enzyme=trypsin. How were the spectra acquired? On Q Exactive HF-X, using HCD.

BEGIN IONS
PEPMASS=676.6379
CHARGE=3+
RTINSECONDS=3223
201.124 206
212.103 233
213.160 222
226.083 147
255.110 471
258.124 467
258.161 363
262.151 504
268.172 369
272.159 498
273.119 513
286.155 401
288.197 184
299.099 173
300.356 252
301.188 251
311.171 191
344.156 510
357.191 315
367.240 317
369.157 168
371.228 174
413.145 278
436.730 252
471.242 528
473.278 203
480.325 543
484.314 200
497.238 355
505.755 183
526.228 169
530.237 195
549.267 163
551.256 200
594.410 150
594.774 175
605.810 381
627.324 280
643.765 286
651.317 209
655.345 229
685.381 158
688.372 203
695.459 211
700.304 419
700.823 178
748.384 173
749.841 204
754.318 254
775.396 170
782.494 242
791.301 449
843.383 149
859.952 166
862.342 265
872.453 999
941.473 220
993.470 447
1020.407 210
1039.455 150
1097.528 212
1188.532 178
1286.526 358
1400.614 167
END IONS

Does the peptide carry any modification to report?
Yes. Modification entry: carbamidomethylation on C9, phosphorylation on S10 and a SILAC label on K18.

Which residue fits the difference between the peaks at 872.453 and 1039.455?
The gap amounts to 167.002; the matching residue is serine (S) with phosphorylation at residue mass 166.998.

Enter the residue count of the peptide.
A total of 18 residues.

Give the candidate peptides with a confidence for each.
GSQAWVLSC(cam)S(ph)PSSQGQHK(+4)
Conf.: 0.99

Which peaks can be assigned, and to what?
  872.45 y8
  471.24 y9-98^2+
  273.12 b3
  344.16 b4
  255.11 b3-18
  700.30 y12^2+
  1286.53 y11
  357.19 int(AWV)
  643.77 y11^2+
  436.73 y8^2+
  941.47 y9-98
  651.32 y12-98^2+
  749.84 y13^2+
  688.37 y6
  473.28 y4
  551.26 y10-98^2+
  530.24 b5
  288.20 y2
  1188.53 y11-98
  594.77 y11-98^2+
  775.40 y7
  1039.46 y9

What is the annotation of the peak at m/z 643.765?
m/z 643.765 represents y11^2+, namely the last 11 residues (SCSPSSQGQHK), charge 2+.

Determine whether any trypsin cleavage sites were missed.
No, none.